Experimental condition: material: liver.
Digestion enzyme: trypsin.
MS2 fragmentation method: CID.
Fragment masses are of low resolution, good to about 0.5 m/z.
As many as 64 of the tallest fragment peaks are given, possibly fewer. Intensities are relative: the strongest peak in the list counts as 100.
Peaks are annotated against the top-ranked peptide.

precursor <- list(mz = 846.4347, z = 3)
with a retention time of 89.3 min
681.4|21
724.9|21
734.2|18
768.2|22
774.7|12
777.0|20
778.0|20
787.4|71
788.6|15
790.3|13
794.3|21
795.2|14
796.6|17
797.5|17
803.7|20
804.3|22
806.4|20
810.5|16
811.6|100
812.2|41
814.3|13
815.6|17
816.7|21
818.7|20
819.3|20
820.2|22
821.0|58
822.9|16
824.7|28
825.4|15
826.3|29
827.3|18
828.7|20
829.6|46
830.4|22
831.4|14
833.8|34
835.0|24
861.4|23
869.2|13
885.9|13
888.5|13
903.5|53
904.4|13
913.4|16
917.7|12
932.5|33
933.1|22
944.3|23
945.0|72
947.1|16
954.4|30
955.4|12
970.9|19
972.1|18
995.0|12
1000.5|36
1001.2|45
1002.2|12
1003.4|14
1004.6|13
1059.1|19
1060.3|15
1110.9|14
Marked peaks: 804.3 [y8+], 861.4 [y9+], 768.2 [y16++], 824.7 [y17++], 932.5 [y19++], 903.5 [b18++], 1003.4 [b9+ or b20++]
Rank 1: EDTNTITDLGILYGGIGATVISADK (90%)
Modified residues: none | Formula: C110H181N27O41 | Precursor error: -3.4 ppm | Measured neutral mass: 2536.282 Da | Residues whose order the peaks leave open: E1-I6, T7-D8, G10-I16, T19-K25